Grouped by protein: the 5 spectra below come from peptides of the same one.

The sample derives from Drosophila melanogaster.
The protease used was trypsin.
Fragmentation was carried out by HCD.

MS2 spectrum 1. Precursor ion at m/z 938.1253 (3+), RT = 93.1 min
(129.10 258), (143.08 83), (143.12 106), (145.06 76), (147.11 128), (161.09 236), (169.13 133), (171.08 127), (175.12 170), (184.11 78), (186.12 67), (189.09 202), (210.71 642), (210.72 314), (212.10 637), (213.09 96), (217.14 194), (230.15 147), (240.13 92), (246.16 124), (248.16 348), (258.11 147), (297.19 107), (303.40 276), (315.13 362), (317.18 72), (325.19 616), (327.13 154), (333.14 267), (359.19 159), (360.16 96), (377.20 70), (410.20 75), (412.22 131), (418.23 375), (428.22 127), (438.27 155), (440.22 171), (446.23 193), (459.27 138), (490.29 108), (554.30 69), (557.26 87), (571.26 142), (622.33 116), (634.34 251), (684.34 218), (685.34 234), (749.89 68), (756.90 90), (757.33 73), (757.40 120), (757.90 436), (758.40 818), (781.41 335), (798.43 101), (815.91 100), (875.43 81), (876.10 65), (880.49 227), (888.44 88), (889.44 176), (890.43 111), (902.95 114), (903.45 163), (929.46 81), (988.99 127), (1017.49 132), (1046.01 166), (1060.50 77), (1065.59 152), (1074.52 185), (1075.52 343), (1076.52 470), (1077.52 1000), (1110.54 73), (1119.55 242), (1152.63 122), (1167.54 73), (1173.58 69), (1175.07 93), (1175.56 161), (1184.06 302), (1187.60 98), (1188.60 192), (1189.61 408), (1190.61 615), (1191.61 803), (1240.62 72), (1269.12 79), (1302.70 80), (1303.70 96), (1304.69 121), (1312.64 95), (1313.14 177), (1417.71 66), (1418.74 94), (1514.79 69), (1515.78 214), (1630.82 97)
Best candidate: TSSGIEFNTAGHSNQESGKVFGSLETK
How sure: 0.99
Fragment ions: 147.11 y_1; 248.16 y_2; 377.20 y_3; 490.29 y_4; 634.34 y_6; 781.41 y_7; 880.49 y_8; 1065.59 y_10; 1152.63 y_11; 902.95 y_17++; 988.99 y_19++; 1046.01 y_20++; 1119.55 y_21++; 1184.06 y_22++; 1240.62 y_23++; 1269.12 y_24++; 1312.64 y_25++; 189.09 b_2; 333.14 b_4; 446.23 b_5; 129.10 y_1-H2O; 230.15 y_2-H2O; 359.19 y_3-H2O; 929.46 y_18-H2O++; 1110.54 y_21-H2O++; 1175.07 y_22-H2O++; 1175.56 y_22-NH3++; 171.08 b_2-H2O; 258.11 b_3-H2O; 315.13 b_4-H2O; 428.22 b_5-H2O; 557.26 b_6-H2O; 757.33 b_15-H2O++; 161.09 a_2; 418.23 a_5; 903.45 y_17++ M+1; 1313.14 y_25++ M+1

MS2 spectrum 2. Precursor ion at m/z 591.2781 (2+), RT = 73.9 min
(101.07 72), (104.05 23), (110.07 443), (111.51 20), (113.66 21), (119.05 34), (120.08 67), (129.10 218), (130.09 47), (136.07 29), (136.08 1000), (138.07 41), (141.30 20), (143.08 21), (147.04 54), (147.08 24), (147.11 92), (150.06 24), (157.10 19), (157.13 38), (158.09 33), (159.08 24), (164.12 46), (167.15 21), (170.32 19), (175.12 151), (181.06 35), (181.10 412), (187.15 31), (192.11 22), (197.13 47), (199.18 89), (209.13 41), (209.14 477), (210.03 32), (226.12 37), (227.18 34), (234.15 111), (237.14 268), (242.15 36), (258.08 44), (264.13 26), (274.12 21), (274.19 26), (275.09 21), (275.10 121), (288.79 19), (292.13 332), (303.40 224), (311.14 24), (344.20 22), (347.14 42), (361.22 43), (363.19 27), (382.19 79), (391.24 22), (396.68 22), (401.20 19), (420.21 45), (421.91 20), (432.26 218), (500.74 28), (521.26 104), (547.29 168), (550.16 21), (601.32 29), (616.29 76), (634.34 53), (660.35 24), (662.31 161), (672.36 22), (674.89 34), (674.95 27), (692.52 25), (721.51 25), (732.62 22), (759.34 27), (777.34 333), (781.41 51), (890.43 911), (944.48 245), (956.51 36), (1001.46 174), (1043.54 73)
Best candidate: YQLDDDASVR
How sure: 0.99
Fragment ions: 175.12 y_1; 274.19 y_2; 361.22 y_3; 432.26 y_4; 547.29 y_5; 662.31 y_6; 777.34 y_7; 890.43 y_8; 292.13 b_2; 158.09 y_1-NH3; 344.20 y_3-NH3; 759.34 y_7-H2O; 1001.46 y_9-NH3; 500.74 y_9-H2O++; 274.12 b_2-H2O; 275.10 b_2-NH3; 264.13 a_2; 159.08 int. AS; 242.15 int. QL; 101.07 Q immonium; 136.08 Y immonium
Probably mixed in: HVYFITGESK/2 at m/z 590.81, with 147.11 y_1; 234.15 y_2; 237.14 b_2; 363.19 y_3; 420.21 y_4; 521.26 y_5; 634.34 y_6; 660.35 b_5; 781.41 y_7; 944.48 y_8; 1043.54 y_9

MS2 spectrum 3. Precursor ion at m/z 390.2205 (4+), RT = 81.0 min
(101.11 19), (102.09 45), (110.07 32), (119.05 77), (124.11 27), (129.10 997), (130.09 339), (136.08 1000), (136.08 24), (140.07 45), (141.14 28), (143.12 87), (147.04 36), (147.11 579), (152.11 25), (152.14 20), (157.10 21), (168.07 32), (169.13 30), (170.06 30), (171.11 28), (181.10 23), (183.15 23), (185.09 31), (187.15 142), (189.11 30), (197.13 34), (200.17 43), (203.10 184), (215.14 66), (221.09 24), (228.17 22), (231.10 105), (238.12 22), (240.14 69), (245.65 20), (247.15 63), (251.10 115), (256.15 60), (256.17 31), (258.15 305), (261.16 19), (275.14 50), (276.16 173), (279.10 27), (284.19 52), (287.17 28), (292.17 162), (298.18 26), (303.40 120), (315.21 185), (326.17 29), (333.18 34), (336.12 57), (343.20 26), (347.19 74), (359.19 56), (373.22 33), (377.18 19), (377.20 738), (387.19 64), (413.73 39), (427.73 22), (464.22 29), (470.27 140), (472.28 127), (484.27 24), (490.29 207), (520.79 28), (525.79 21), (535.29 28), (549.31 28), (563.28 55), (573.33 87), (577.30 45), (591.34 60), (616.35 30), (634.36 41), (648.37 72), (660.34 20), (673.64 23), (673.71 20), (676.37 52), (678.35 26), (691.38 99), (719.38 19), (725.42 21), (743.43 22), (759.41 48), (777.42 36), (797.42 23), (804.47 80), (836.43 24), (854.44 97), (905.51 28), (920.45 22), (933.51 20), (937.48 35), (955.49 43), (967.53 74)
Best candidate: YKVKDYGLTLTEK
How sure: 0.99
Fragment ions: 147.11 y_1; 276.16 y_2; 377.20 y_3; 189.11 y_3++; 490.29 y_4; 245.65 y_4++; 591.34 y_5; 292.17 b_2; 634.36 b_5; 797.42 b_6; 854.44 b_7; 427.73 b_7++; 967.53 b_8; 484.27 b_8++; 129.10 y_1-H2O; 130.09 y_1-NH3; 258.15 y_2-H2O; 359.19 y_3-H2O; 472.28 y_4-H2O; 573.33 y_5-H2O; 287.17 y_5-H2O++; 743.43 y_7-H2O; 275.14 b_2-NH3; 373.22 b_3-H2O; 616.35 b_5-H2O; 836.43 b_7-H2O; 525.79 b_9-H2O++; 143.12 int. GL-CO; 171.11 int. GL; 187.15 int. LT-CO; 197.13 int. LT-H2O; 203.10 int. TE-CO; 215.14 int. LT; 221.09 int. YG; 228.17 int. KV; 231.10 int. TE; 251.10 int. DY-CO; 279.10 int. DY; 336.12 int. DYG; 343.20 int. VKD; 464.22 int. KDYG; 101.11 K immonium; 136.08 Y immonium

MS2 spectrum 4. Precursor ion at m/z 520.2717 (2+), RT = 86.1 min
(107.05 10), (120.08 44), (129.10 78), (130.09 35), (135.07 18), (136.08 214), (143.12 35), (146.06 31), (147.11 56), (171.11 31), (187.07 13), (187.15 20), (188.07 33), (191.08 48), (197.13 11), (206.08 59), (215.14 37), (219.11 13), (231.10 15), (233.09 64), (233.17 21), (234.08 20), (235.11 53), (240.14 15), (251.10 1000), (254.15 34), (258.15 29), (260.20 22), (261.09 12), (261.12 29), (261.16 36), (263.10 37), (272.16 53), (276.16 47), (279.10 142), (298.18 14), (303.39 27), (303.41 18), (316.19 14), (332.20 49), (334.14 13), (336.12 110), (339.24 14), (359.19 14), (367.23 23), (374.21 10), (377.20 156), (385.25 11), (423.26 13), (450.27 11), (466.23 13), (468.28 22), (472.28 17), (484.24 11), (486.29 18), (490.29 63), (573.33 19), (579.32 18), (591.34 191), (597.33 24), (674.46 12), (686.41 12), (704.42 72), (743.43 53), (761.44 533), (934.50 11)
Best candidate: DYGLTLTEK
How sure: 0.99
Fragment ions: 147.11 y_1; 276.16 y_2; 377.20 y_3; 490.29 y_4; 591.34 y_5; 704.42 y_6; 761.44 y_7; 279.10 b_2; 336.12 b_3; 129.10 y_1-H2O; 130.09 y_1-NH3; 258.15 y_2-H2O; 359.19 y_3-H2O; 472.28 y_4-H2O; 573.33 y_5-H2O; 686.41 y_6-H2O; 743.43 y_7-H2O; 261.09 b_2-H2O; 251.10 a_2; 143.12 int. GL-CO; 171.11 int. GL; 187.15 int. LT-CO; 197.13 int. LT-H2O; 215.14 int. LT; 231.10 int. TE; 254.15 int. GLT-H2O; 272.16 int. GLT; 298.18 int. TLT-H2O; 316.19 int. TLT; 385.25 int. GLTL; 136.08 Y immonium

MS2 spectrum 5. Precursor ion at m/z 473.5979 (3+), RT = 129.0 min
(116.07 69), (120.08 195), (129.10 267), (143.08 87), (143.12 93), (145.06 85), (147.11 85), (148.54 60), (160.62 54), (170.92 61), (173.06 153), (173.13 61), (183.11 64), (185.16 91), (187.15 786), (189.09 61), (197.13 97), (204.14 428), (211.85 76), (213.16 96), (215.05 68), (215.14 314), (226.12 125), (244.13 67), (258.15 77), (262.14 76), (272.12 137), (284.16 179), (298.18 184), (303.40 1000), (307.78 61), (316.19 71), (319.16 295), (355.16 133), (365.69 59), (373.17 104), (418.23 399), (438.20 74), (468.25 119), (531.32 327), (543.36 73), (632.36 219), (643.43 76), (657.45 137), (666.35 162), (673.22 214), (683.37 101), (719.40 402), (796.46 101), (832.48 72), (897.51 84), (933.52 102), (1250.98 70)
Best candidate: DGVTLTLSTLVDGK
How sure: 0.99
Fragment ions: 147.11 y_1; 204.14 y_2; 319.16 y_3; 418.23 y_4; 531.32 y_5; 632.36 y_6; 719.40 y_7; 832.48 y_8; 933.52 y_9; 173.06 b_2; 272.12 b_3; 373.17 b_4; 129.10 y_1-H2O; 355.16 b_4-H2O; 468.25 b_5-H2O; 145.06 a_2; 244.13 a_3; 258.15 int. GVT; 298.18 int. TLT-H2O; 316.19 int. TLT

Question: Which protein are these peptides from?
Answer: Voltage-dependent anion-selective channel (porin, Q94920).

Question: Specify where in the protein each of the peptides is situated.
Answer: TSSGIEFNTAGHSNQESGKVFGSLETK (34-60), YKVKDYGLTLTEK (61-73), DYGLTLTEK (65-73), YQLDDDASVR (224-233), DGVTLTLSTLVDGK (252-265).

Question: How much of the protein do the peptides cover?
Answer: 64 of its 282 residues (23%).